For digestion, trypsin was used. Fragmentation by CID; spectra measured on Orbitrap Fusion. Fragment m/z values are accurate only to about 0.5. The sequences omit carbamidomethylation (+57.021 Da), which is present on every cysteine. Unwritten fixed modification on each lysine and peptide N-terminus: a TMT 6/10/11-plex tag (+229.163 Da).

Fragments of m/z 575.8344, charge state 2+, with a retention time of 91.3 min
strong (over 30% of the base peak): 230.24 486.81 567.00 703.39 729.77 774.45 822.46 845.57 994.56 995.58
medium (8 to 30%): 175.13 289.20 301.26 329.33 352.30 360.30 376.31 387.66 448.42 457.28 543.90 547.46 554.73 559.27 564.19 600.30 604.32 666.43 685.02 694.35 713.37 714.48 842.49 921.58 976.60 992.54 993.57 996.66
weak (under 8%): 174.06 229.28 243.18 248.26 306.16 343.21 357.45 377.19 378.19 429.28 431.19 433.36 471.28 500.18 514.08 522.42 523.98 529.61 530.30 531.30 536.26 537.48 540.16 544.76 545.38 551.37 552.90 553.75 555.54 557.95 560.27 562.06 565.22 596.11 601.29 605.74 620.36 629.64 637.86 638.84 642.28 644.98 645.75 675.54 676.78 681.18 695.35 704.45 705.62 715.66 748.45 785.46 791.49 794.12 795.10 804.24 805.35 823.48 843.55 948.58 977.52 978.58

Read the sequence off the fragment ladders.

The precursor ion at m/z 575.8344 carries charge 2+, so its neutral mass is 1149.654 Da.

y ions in order from the C-terminus, measured from water plus a proton (19.018):
y1 175.13: +156.11 = R
y2 306.16: +131.03 = M
y3 377.19: +71.03 = A
y? 694.35: +317.16 = a gap (could be M + W, in either order)
y? 822.46: +128.11 = Q
What remains between the final y ion and the whole peptide (MH+)? 328.20 = V with the terminal +229.16

The b series is read from the N-terminus and starts from a proton (1.007):
b1 329.33: +328.32 = V with the terminal +229.16
b2 457.28: +127.95 = Q
b3 604.32: +147.04 = F
b4 703.39: +99.07 = V
b5 774.45: +71.06 = A
b6 845.57: +71.12 = A
b7 976.60: +131.03 = M
MH+ minus water minus the last b ion: 156.05 = R

matched_peptide = VQFVAAMR; calculated_mass = 1149.653 Da.

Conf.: 0.99
Identified fragments:
y1+	175.13
y2+	306.16
y3+	377.19
y6+	694.35
y7+	822.46
b1+	329.33
b2+	457.28
b3+	604.32
b4+	703.39
b5+	774.45
b6+	845.57
b7+	976.60
y2-NH3+	289.20
y4-NH3+	431.19
y5-NH3+	530.30
y7-NH3+	805.35
a1+	301.26
a2+	429.28
a7+	948.58
precursor-H2O++	567.00
y6+ isotope	695.35
b4+ isotope	704.45
y7+ isotope	823.48
b7+ isotope	977.52